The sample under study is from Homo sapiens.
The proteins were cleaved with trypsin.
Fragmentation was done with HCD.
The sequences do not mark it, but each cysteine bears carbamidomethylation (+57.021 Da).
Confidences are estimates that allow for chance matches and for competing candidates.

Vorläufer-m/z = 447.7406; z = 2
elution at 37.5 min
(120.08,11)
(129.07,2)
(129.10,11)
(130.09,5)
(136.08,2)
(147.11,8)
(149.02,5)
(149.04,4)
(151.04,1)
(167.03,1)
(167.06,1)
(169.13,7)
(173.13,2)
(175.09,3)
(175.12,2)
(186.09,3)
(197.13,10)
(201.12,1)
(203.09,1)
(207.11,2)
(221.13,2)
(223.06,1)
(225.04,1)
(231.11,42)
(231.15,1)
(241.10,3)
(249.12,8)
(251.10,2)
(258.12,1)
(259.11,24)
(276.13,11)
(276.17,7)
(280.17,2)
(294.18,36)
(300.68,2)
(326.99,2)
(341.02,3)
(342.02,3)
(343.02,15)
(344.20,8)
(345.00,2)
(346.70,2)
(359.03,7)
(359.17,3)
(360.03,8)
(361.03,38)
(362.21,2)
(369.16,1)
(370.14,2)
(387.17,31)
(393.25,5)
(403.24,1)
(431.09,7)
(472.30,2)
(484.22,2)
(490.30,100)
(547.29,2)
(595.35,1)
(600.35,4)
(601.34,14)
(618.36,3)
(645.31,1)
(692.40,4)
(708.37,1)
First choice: EFQPVFK, 99%
Modifications: none
Formula: C44H63N9O11
Calculated monoisotopic mass: 893.4647 Da
Precursor mass error: +2.2 ppm
Source protein: HEAT repeat-containing protein 3 (HEATR3, Q7Z4Q2)
Protein's organism: Homo sapiens
Residues whose order the peaks leave open: E1-F2
Annotation:
(120.08,11) [F immonium]
(129.07,2) [n/a]
(129.10,11) [y1-18]
(130.09,5) [y1-17]
(136.08,2) [n/a]
(147.11,8) [y1]
(149.02,5) [n/a]
(149.04,4) [n/a]
(151.04,1) [n/a]
(167.03,1) [n/a]
(167.06,1) [n/a]
(169.13,7) [internal-PV-28]
(173.13,2) [n/a]
(175.09,3) [n/a]
(175.12,2) [n/a]
(186.09,3) [n/a]
(197.13,10) [internal-PV]
(201.12,1) [n/a]
(203.09,1) [n/a]
(207.11,2) [n/a]
(221.13,2) [n/a]
(223.06,1) [n/a]
(225.04,1) [n/a]
(231.11,42) [n/a]
(231.15,1) [n/a]
(241.10,3) [n/a]
(249.12,8) [a2]
(251.10,2) [n/a]
(258.12,1) [n/a]
(259.11,24) [b2-18]
(276.13,11) [internal-FQ]
(276.17,7) [y2-18]
(280.17,2) [n/a]
(294.18,36) [y2]
(300.68,2) [n/a]
(326.99,2) [n/a]
(341.02,3) [n/a]
(342.02,3) [n/a]
(343.02,15) [n/a]
(344.20,8) [internal-PVF]
(345.00,2) [n/a]
(346.70,2) [n/a]
(359.03,7) [n/a]
(359.17,3) [n/a]
(360.03,8) [n/a]
(361.03,38) [n/a]
(362.21,2) [n/a]
(369.16,1) [n/a]
(370.14,2) [n/a]
(387.17,31) [b3-18]
(393.25,5) [y3]
(403.24,1) [n/a]
(431.09,7) [n/a]
(472.30,2) [n/a]
(484.22,2) [b4-18]
(490.30,100) [y4]
(547.29,2) [n/a]
(595.35,1) [n/a]
(600.35,4) [n/a]
(601.34,14) [y5-17]
(618.36,3) [y5]
(645.31,1) [n/a]
(692.40,4) [n/a]
(708.37,1) [n/a]